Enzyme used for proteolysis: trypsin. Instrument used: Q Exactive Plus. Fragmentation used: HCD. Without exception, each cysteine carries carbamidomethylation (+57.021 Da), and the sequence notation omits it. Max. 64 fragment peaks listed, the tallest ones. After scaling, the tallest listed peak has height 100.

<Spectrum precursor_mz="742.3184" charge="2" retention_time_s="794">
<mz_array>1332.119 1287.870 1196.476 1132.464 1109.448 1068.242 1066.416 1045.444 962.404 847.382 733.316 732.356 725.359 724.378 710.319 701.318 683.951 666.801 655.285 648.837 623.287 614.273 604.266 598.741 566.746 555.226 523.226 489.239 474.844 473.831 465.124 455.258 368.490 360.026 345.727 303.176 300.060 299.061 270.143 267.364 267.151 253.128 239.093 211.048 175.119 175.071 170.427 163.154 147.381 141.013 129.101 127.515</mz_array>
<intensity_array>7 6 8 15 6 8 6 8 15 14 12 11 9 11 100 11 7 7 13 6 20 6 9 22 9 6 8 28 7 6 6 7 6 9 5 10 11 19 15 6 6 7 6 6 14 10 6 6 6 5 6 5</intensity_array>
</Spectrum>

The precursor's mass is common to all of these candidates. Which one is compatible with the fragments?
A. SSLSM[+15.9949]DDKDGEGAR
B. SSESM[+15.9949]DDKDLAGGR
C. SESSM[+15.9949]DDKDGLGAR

SSLSM[+15.9949]DDKDGEGAR, choice A.

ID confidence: 0.99
Annotation:
175.12 y1
303.18 y3
489.24 y5
604.27 y6
732.36 y7
847.38 y8
962.40 y9
1109.45 y10
555.23 y10^2
1196.48 y11
598.74 y11^2
655.29 y12^2
175.07 b2
1045.44 y10-CH4SO
523.23 y10-CH4SO^2
566.75 y11-CH4SO^2
623.29 y12-CH4SO^2
270.14 b3-H2O
710.32 precursor-CH4SO^2
733.32 precursor-H2O^2
465.12 internal SM[+15.9949]DD